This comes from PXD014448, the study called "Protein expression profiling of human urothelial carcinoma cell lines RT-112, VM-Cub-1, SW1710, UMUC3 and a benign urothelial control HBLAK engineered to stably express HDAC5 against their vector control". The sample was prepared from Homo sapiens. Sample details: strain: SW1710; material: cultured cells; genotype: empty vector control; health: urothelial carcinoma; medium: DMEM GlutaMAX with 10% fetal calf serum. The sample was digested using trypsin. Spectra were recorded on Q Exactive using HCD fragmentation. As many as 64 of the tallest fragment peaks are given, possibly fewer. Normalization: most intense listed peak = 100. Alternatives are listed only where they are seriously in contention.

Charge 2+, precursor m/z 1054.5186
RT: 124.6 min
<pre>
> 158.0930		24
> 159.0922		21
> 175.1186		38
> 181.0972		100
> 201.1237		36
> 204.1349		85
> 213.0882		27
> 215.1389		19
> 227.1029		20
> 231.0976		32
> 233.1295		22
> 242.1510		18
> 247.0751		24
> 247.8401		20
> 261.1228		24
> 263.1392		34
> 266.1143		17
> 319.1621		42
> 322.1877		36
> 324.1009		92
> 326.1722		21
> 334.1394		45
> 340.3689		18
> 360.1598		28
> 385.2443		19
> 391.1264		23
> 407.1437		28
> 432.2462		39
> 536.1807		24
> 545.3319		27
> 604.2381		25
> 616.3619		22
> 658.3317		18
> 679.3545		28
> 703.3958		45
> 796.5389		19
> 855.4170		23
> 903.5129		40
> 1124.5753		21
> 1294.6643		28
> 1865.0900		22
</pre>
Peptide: YC[Carbamidomethyl]TEIFDYLSLSAIIDGK
Certainty: 0.99
Alternatives: nothing close
Modified residues: carbamidomethylation on C2; Monoisotopic mass: 2107.0184 Da; Error: +2.0 ppm; Bonds covered: 9 of 17; Protein match: Serine/threonine-protein phosphatase 4 catalytic subunit (PPP4C, P60510); Position in protein: 142-159; Observed mass: 2107.023 Da; Order not fixed by the main ion series: Y1-C2, T3-F6, D7-L9, S10-L11, G17-K18
Peaks accounted for:
- 324.10: b2
- 204.13: y2
- 703.40: y7
- 319.16: y3
- 903.51: y9
- 432.25: y4
- 407.14: b3-H2O
- 1294.66: y12
- 545.33: y5
- 536.18: b4-H2O
- 391.13: C[Carbamidomethyl]TE internal
- 616.36: y6
- 385.24: LSAI internal